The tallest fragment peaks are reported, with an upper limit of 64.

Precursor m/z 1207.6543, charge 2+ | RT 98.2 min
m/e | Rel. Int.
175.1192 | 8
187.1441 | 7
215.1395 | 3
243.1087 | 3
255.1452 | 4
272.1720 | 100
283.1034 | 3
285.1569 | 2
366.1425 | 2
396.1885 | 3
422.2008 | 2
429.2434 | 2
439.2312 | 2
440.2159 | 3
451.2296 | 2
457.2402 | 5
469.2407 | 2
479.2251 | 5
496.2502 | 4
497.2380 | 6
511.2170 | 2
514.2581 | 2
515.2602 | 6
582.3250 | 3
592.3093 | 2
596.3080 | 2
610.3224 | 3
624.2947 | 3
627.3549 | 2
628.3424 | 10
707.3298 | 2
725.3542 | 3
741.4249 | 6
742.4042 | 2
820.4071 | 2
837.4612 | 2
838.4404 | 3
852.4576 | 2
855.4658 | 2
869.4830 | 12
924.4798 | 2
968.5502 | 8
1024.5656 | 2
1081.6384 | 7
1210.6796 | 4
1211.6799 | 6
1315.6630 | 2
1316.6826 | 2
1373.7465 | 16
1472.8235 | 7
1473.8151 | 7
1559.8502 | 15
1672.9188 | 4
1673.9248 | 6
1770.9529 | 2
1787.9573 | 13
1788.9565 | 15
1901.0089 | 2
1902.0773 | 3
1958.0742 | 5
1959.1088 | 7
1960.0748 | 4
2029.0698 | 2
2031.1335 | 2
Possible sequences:
* TLGNAGIDLSVYELVQLIQDPR, 50%
* TLGNAGIDLSVYELVQIIQDPR, 50%
These differ only by I and L, which have the same mass.
Observed mass: 2413.294 Da
Peaks accounted for, assuming the first:
175.1192 → y1
187.1441 → a2
215.1395 → b2
243.1087 → internal-GNA
255.1452 → y2-NH3
272.1720 → y2
285.1569 → internal-LGN
429.2434 → a5
439.2312 → b5-H2O
440.2159 → b5-NH3
457.2402 → b5
496.2502 → b6-H2O
497.2380 → b6-NH3
514.2581 → b6
515.2602 → y4
610.3224 → b7-NH3
627.3549 → b7
628.3424 → y5
725.3542 → b8-NH3
741.4249 → y6
837.4612 → b9-H2O
838.4404 → b9-NH3
852.4576 → y7-NH3
855.4658 → b9
869.4830 → y7
924.4798 → b10-H2O
968.5502 → y8
1081.6384 → y9
1210.6796 → y10
1211.6799 → y10 isotope
1315.6630 → b13-H2O
1373.7465 → y11
1472.8235 → y12
1473.8151 → y12 isotope
1559.8502 → y13
1672.9188 → y14
1673.9248 → y14 isotope
1770.9529 → y15-NH3
1787.9573 → y15
1788.9565 → y15 isotope
1901.0089 → y16
1958.0742 → y17
2029.0698 → y18

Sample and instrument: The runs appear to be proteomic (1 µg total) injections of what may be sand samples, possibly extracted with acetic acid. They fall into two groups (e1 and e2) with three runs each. Proteolysis: trypsin. Fragmentation: HCD.